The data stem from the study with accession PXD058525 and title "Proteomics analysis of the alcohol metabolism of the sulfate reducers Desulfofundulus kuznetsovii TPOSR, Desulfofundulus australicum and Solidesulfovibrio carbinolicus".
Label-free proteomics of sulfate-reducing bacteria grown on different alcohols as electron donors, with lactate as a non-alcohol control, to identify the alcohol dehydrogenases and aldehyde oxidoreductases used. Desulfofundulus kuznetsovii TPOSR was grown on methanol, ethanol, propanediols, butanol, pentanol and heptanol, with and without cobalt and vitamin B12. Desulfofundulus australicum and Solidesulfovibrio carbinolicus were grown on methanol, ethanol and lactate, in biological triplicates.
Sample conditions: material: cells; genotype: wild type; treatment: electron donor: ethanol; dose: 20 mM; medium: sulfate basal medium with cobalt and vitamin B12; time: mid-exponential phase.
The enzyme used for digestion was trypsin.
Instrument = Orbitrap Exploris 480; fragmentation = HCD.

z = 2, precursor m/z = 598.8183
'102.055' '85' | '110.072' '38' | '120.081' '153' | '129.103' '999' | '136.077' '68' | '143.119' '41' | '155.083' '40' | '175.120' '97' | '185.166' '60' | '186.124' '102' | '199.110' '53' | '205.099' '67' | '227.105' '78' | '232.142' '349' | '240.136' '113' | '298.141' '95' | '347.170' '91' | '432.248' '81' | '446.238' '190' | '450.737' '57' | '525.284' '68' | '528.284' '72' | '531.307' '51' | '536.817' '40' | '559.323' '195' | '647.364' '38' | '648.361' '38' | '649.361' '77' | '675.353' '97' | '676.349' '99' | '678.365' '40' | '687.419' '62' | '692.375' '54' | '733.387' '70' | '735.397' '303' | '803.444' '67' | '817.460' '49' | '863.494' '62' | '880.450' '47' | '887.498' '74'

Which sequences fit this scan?
FGEKGFAVWR (firm)

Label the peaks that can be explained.
102.06 -> E immonium, 120.08 -> F immonium, 175.12 -> y1, 205.10 -> b2, 432.25 -> y7^2+, 525.28 -> y9^2+, 531.31 -> y4, 735.40 -> y6, 863.49 -> y7

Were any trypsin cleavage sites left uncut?
Missed after K4; count 1.